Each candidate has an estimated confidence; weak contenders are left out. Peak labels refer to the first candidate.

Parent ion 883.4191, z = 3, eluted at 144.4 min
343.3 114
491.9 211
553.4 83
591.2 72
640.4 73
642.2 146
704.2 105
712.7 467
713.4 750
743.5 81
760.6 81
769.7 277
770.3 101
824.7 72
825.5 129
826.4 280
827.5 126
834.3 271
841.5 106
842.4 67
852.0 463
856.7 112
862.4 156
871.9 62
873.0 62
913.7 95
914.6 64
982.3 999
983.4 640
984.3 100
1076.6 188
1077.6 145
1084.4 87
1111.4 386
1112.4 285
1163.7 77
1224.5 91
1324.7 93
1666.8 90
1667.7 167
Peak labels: 642.2 = y4+ | 770.3 = y5+ | 982.3 = y7+ | 491.9 = y7++ | 1111.4 = y8+ | 1224.5 = y9+ | 743.5 = y11++ | 343.3 = b1+ | 553.4 = b3+ | 640.4 = b4+ | 826.4 = b6+ | 913.7 = b7+ | 1076.6 = b8+ | 1163.7 = b9+ | 712.7 = b11++ | 769.7 = b12++ | 1666.8 = b13+ | 834.3 = b13++ | 1084.4 = b17++ | 760.6 = b12-H2O++ | 827.5 = b6+ 13C | 914.6 = b7+ 13C | 983.4 = y7+ 13C | 1077.6 = b8+ 13C | 1112.4 = y8+ 13C
Proposed peptides:
#1 (+229.16)-LPLSSVSYSNM(+15.99)IEPDQC(+57.02)FC(+57.02)R: 99%
Molecular formula: C110[13C]4H179N28[15N]O37S3 | Calculated monoisotopic mass: 2647.2283 Da | Backbone bonds with an ion: 13 of 19 | Organism: Homo sapiens | Neutral mass: 2647.235 Da | Order not fixed by the main ion series: P2-L3, S5-V6, N10-M11, P14-D15, F18-R20

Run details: Organism: Homo sapiens. Sample details: run type: fraction series; strain: Jurkat; material: cells; health: T-cell acute lymphoblastic leukemia cell line; time: 4 hours; tmt channels: vehicle (DMSO) x3, ALV1 1 µM, ALV2 1 µM; fraction: 2. The digest was prepared with trypsin. Precursors were fragmented using CID; instrument: Orbitrap Fusion Lumos. Fragment m/z values are accurate only to about 0.5.